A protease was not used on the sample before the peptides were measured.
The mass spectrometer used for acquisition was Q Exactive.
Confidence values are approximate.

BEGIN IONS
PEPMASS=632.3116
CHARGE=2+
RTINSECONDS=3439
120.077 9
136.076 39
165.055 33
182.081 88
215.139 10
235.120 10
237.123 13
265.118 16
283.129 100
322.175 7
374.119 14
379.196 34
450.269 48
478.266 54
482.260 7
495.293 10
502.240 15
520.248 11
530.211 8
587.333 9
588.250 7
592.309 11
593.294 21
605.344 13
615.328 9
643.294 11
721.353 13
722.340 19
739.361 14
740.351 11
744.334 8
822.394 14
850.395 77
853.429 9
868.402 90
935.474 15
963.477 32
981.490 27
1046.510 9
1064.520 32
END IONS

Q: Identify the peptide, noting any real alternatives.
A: QPIGVDEEITY (99%)

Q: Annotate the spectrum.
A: 136.08 = imm Y | 182.08 = y_1 | 215.14 = internal-IT | 265.12 = y_2-H2O | 283.13 = y_2 | 322.18 = b_3-NH3 | 374.12 = internal-DEE | 379.20 = b_4-NH3 | 478.27 = b_5-NH3 | 482.26 = internal-PIGVD | 495.29 = b_5 | 592.31 = b_6-H2O | 593.29 = b_6-NH3 | 721.35 = b_7-H2O | 722.34 = b_7-NH3 | 739.36 = b_7 | 850.40 = b_8-H2O | 868.40 = b_8 | 963.48 = b_9-H2O | 981.49 = b_9 | 1064.52 = b_10-H2O

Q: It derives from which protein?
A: Histone-lysine N-methyltransferase SETD1A (SETD1A, O15047), residues 1672 to 1682.

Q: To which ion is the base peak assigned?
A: The peak at m/z 283.129 is y_2: the last 2 residues (TY), charge 1+.